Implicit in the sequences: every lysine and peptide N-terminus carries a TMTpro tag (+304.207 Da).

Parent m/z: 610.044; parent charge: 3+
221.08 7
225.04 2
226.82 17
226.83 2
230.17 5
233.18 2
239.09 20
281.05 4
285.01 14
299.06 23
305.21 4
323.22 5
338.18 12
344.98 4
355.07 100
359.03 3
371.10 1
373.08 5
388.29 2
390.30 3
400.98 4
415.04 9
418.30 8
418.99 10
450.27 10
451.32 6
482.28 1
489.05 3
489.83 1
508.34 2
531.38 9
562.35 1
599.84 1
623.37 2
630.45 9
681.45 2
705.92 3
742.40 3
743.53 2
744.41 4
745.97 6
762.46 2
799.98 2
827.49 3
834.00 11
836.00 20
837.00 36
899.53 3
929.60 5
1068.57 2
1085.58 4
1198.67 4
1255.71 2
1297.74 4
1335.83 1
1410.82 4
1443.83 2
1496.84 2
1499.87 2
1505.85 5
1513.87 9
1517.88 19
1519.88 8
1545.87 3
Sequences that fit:
1. LLVLADKEYR 99%
Modified residues: only the fixed ones; Cleavages seen: 7 of 9; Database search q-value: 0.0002; Order not fixed by the main ion series: A5-D6, Y9-R10
Peak assignments: {"y2": 338.18, "y4^2": 450.27, "b2": 531.38, "b3": 630.45, "b1": 418.30, "b8^2": 745.97, "b6": 929.60, "y9": 1410.82, "whole tag": 305.21, "y6": 1085.58, "y7": 1198.67, "y8": 1297.74, "y9^2": 705.92, "y4": 899.53, "a1": 390.30, "b4": 743.53, "b7^2": 681.45, "y6-NH3": 1068.57, "y7^2": 599.84}

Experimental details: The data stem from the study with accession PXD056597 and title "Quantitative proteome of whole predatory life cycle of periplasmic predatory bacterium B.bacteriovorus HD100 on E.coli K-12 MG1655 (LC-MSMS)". Derived from Bdellovibrio bacteriovorus HD100. The sample: strain: HD100 and K-12 MG1655; material: cell pellet; genotype: wild type; medium: Ca/HEPES buffer. Proteolytic enzyme: trypsin. The spectra were recorded on Orbitrap Fusion Lumos.